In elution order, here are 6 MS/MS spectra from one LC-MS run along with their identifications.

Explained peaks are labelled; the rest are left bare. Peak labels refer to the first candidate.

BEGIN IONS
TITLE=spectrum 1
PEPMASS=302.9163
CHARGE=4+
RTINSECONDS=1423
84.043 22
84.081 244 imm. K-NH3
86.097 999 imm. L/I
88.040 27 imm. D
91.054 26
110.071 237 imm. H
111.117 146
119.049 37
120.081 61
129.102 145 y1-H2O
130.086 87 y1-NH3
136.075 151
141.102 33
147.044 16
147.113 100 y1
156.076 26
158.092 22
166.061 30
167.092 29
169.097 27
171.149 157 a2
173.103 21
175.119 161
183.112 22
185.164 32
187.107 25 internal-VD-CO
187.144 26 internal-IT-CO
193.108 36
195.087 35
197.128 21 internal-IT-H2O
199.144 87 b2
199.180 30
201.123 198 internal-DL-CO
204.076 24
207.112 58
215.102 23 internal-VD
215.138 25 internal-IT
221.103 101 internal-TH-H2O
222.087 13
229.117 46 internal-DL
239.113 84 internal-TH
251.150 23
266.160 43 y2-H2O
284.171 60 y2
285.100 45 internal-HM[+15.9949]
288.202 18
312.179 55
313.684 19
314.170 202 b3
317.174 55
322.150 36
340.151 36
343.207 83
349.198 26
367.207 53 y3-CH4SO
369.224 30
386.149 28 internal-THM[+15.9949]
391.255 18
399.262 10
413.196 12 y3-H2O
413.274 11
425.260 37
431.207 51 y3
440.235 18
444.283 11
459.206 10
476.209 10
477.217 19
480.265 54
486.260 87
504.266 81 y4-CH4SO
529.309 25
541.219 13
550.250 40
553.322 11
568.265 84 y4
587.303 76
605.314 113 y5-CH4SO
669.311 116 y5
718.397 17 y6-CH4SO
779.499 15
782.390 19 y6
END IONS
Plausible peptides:
#1 VVDLITHM[+15.9949]HK (almost certain)
Modifications: oxidation on M8; Molecular formula: C53H89N15O15S; Calculated monoisotopic mass: 1207.6383 Da; Explained intensity: 65%; Bond coverage: 8 of 9; Species: Schistosoma mansoni; Measured neutral mass: 1207.636 Da

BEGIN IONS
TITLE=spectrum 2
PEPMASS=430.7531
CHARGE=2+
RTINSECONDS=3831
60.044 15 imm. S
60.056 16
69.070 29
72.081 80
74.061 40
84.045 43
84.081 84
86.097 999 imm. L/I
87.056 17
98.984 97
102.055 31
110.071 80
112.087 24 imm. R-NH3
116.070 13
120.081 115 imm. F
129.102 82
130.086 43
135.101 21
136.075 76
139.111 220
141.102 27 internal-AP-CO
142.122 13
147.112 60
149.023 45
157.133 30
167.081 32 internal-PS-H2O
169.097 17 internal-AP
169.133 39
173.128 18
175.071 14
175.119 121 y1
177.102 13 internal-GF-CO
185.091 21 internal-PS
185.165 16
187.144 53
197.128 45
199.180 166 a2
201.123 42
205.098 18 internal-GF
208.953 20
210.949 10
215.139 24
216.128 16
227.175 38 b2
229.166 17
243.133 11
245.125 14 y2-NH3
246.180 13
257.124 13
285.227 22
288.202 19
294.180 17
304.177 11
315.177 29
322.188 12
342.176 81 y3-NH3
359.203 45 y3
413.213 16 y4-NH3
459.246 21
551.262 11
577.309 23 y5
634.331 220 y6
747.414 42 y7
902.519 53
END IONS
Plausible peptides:
#1 ILGFAPSR (almost certain)
Modifications: none; Molecular formula: C40H65N11O10; Calculated monoisotopic mass: 859.4916 Da; Explained intensity: 55%; Bond coverage: 5 of 7; Measured neutral mass: 859.492 Da

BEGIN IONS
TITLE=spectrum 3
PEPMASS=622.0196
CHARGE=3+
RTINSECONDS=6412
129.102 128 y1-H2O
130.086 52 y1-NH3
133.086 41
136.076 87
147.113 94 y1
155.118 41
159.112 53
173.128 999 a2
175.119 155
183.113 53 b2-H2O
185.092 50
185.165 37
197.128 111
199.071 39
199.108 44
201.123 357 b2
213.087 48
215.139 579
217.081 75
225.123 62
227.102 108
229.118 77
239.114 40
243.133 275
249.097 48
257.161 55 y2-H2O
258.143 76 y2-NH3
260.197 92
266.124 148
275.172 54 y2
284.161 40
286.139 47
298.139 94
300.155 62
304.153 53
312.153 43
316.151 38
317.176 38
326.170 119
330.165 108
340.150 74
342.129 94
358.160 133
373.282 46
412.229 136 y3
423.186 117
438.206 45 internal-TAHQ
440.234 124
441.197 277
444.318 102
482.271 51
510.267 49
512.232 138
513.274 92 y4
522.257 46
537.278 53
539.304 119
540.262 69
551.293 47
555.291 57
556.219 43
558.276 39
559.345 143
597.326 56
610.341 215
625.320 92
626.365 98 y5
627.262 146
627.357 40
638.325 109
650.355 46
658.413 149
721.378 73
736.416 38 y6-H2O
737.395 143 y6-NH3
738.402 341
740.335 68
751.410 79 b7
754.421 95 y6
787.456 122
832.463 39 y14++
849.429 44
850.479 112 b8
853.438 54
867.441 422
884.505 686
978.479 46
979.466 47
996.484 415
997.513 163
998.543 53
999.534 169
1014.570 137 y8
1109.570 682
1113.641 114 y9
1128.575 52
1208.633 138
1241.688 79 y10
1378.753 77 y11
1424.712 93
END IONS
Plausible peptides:
#1 ISLTAHQVFIQLTHQK (almost certain)
Modifications: none; Molecular formula: C85H138N24O23; Calculated monoisotopic mass: 1863.0367 Da; Explained intensity: 26%; Bond coverage: 11 of 15; Species: Schistosoma mansoni; Measured neutral mass: 1863.037 Da
Apparently also in the isolation window: TVELDTVLEEQAVQHR, 3+, precursor 622.99. Ions: y1 175.119, b3 330.165, y3 440.234, y4 539.304, b5 558.276, y5 610.341, y6 738.402, y7 867.441, y8 996.484, y9 1109.570, y10 1208.633, y12 1424.712

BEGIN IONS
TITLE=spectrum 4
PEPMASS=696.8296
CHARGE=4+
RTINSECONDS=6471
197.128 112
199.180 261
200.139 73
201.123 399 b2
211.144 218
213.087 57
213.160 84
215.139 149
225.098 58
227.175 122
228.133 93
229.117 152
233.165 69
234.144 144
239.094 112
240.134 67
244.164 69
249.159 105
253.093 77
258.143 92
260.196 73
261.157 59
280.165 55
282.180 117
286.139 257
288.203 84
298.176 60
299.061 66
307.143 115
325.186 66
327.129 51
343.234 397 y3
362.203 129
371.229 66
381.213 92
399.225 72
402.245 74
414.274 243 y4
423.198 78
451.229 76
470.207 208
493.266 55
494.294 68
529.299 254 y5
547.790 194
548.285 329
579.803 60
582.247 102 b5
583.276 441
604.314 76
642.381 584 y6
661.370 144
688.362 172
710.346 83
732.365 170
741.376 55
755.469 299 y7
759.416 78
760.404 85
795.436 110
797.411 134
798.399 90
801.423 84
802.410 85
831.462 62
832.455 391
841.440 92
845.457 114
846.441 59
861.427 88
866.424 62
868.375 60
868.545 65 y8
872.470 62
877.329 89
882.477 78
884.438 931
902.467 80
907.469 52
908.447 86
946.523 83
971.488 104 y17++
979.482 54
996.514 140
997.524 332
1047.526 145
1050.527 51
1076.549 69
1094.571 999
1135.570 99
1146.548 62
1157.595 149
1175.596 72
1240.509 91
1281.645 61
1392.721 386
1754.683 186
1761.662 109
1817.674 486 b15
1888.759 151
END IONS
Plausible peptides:
#1 SIDHENFQC[+57.0215]HM[+15.9949]TEDGVLILDAPVK (highly likely)
Modifications: carbamidomethylation on C9 and oxidation on M11; Molecular formula: C119H186N32O41S2; Calculated monoisotopic mass: 2783.2895 Da; Explained intensity: 20%; Bond coverage: 10 of 23; Species: Schistosoma mansoni; Measured neutral mass: 2783.289 Da

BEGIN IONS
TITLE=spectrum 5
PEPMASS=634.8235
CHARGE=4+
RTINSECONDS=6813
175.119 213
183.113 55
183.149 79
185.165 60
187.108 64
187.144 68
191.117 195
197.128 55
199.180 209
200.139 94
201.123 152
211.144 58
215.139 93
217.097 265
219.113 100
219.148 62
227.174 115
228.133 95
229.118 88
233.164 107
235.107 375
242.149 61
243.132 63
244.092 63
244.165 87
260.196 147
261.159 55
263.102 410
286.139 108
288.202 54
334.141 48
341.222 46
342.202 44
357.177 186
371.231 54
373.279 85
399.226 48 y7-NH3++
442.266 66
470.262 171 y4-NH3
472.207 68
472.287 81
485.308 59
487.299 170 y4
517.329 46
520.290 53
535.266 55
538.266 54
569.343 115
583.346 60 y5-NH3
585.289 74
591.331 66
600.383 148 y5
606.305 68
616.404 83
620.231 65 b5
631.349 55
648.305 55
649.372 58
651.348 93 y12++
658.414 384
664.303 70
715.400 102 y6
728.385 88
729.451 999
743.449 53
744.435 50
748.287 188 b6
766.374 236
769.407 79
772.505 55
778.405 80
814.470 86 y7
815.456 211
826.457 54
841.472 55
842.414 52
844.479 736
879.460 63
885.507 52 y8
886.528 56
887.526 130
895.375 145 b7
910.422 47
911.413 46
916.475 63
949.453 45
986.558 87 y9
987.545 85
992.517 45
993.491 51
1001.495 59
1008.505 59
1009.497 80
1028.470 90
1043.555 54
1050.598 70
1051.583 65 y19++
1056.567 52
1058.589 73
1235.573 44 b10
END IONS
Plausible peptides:
#1 C[+57.0215]HHNAQFLNLSDITAVDIPSRK (highly likely)
Modifications: carbamidomethylation on C1; Molecular formula: C109H174N34O34S; Calculated monoisotopic mass: 2535.2652 Da; Explained intensity: 14%; Bond coverage: 11 of 21; Species: Schistosoma mansoni; Measured neutral mass: 2535.265 Da

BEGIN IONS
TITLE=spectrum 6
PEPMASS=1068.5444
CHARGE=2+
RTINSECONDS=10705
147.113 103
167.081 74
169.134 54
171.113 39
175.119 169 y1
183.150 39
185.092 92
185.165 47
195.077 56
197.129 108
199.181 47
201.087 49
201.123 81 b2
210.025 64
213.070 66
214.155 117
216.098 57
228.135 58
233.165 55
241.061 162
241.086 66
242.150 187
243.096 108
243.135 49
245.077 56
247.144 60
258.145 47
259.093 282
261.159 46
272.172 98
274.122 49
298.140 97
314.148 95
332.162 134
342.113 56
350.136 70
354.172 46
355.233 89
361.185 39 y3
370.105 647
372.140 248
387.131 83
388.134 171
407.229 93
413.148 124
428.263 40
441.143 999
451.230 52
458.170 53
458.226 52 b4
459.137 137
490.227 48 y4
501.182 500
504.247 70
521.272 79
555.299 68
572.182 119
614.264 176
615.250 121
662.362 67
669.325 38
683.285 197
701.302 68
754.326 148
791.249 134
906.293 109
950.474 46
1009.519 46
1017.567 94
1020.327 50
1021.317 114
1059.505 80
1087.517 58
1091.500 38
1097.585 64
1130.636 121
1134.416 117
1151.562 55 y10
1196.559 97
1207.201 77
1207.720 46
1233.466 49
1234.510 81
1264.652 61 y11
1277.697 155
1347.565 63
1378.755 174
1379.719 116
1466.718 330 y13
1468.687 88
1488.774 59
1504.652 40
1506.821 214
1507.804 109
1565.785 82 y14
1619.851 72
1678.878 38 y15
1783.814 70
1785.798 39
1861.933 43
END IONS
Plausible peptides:
#1 LSQELVSDLNSYIALEEGR (highly likely)
Modifications: none; Molecular formula: C92H150N24O34; Calculated monoisotopic mass: 2135.0746 Da; Explained intensity: 9%; Bond coverage: 9 of 18; Species: Schistosoma mansoni; Measured neutral mass: 2135.074 Da
Apparently also in the isolation window: QLIYTYSGLFC[+57.0215]VAVNPYK, 2+, precursor 1068.55. Ions: y1 147.113, b2 242.150, b3 355.233, y3 407.229, y4 521.272, y8 950.474

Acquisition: The biological material was derived from Schistosoma mansoni. Adult worms perfused from mice at 45 days, fixed in RNAlater, microdissected; sonicated, RapiGest denaturation, reduction/alkylation, trypsin digestion; nano-LC-MS/MS DDA on Q Exactive HF, Orbitrap Fusion (CID/HCD) or Q Exactive (geLC). Conditions of this sample: material: male posterior third (back end); time: adult, 45 days after mouse infection; sex: male. Digestion protease: trypsin.